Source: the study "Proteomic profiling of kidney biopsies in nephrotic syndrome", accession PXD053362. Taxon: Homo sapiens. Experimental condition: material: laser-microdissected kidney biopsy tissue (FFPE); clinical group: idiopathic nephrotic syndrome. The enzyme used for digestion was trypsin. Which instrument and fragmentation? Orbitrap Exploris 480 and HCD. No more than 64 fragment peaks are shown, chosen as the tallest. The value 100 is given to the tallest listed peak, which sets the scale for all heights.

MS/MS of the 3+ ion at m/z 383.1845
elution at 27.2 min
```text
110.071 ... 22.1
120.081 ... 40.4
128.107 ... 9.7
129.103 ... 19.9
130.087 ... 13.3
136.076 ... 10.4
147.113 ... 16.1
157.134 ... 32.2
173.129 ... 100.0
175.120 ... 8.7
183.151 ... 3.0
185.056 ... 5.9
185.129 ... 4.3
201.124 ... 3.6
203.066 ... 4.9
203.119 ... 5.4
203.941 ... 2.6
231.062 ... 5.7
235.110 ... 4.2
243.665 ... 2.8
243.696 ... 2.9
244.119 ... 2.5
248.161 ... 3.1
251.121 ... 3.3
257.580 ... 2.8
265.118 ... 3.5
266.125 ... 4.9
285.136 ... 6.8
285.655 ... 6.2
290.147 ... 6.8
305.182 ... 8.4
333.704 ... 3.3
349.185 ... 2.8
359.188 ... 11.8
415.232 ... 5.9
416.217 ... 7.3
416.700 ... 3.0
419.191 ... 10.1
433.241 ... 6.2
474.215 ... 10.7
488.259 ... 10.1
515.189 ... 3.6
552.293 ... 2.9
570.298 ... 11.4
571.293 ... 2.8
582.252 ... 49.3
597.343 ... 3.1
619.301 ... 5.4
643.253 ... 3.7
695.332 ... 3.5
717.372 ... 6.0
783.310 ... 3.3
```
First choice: SIDDFHQGTK
Estimated probability: 99%
Precursor mass error: +1.0 ppm | Explained intensity: 61% | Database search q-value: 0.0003 | Protein: Dihydropyrimidinase (DPYS, Q14117) | Protein positions: 79-88 | Protein's organism: Homo sapiens | Order taken from the database: S1-I2
Fragment annotation: 147.11 [y1] | 248.16 [y2] | 305.18 [y3] | 433.24 [y4] | 570.30 [y5] | 285.66 [y5^2] | 717.37 [y6] | 359.19 [y6^2] | 416.70 [y7^2] | 474.22 [y8^2] | 201.12 [b2] | 129.10 [y1-18] | 130.09 [y1-17] | 415.23 [y4-18] | 416.22 [y4-17] | 552.29 [y5-18] | 173.13 [a2] | 203.07 [int. DD-28] | 231.06 [int. DD] | 266.13 [int. HQ] | 285.14 [int. FH] | 515.19 [int. DDFH] | 110.07 [immonium H] | 120.08 [immonium F]